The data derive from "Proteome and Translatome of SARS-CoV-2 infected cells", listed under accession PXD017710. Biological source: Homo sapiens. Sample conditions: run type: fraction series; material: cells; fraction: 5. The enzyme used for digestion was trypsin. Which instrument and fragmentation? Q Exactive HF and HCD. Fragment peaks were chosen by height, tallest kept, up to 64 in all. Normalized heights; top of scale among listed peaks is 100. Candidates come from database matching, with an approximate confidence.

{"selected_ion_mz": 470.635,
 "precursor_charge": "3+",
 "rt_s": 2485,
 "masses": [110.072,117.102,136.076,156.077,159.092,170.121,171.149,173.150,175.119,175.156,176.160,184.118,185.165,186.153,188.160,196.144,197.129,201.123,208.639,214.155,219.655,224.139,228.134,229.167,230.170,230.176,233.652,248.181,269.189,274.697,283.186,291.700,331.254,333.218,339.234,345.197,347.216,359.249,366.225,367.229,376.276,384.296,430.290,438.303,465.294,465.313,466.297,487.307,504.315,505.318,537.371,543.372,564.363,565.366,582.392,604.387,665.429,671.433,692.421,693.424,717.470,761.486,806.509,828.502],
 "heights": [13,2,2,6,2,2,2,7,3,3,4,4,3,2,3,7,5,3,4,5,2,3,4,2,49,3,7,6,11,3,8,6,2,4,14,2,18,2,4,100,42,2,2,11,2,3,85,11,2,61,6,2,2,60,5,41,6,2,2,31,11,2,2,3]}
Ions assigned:
- 376.276: y1
- 505.318: y2
- 604.387: y3
- 717.470: y4
- 367.229: b1
- 184.118: b1(2+)
- 466.297: b2
- 233.652: b2(2+)
- 565.366: b3
- 283.186: b3(2+)
- 693.424: b4
- 347.216: b4(2+)
- 806.509: b5
- 359.249: y1-NH3
- 487.307: y2-H2O
- 828.502: y5-NH3
- 339.234: a1
- 438.303: a2
- 537.371: a3
- 665.429: a4
- 228.134: int(VQ)
- 110.072: immonium H
- 230.170: intact tag
Match: (tmt)-HVVQIVEK(tmt) 99%
Elemental formula: C59[13C]8H114N14[15N]2O16
Backbone bonds with an ion: 7 of 7
Neutral mass: 1408.883 Da
Stretches of unproven order: none